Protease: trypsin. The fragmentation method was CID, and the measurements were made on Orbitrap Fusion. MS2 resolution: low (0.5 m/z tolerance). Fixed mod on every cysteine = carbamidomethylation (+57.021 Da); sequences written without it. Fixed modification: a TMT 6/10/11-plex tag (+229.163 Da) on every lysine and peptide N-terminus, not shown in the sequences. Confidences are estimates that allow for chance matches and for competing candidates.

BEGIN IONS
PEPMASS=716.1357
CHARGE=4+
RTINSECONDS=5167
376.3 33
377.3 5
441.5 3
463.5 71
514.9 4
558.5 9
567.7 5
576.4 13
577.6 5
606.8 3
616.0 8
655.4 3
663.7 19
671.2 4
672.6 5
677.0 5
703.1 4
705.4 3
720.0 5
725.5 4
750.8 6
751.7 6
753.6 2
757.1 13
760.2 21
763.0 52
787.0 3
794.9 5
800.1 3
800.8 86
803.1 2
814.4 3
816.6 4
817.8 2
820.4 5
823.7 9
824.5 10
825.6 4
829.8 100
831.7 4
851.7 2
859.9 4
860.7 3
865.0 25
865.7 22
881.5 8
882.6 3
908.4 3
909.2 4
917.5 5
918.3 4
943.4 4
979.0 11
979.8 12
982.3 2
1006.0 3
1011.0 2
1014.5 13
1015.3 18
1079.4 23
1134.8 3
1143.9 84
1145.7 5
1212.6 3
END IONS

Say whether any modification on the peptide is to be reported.
No reportable modification.

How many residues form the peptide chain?
22 residues long.

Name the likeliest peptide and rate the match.
LLGPDVGFDSINDRPMAEELSK
Chance of being right: 99%

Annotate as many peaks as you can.
y1 (376.3), y1 isotope (377.3), y2 (463.5), y3-H2O (558.5), y3 (576.4), y3 isotope (577.6), b11-H2O^2 (663.7), b11^2 (672.6), y4 (705.4), b5 (725.5), y11^2 (760.2), b13^2 (787.0), b6 (824.5), b6 isotope (825.6), y13^2 (859.9), b14^2 (865.0), b7 (881.5), b7 isotope (882.6), y14^2 (917.5), b16^2 (979.0), b17^2 (1014.5), b18^2 (1079.4), b19^2 (1143.9)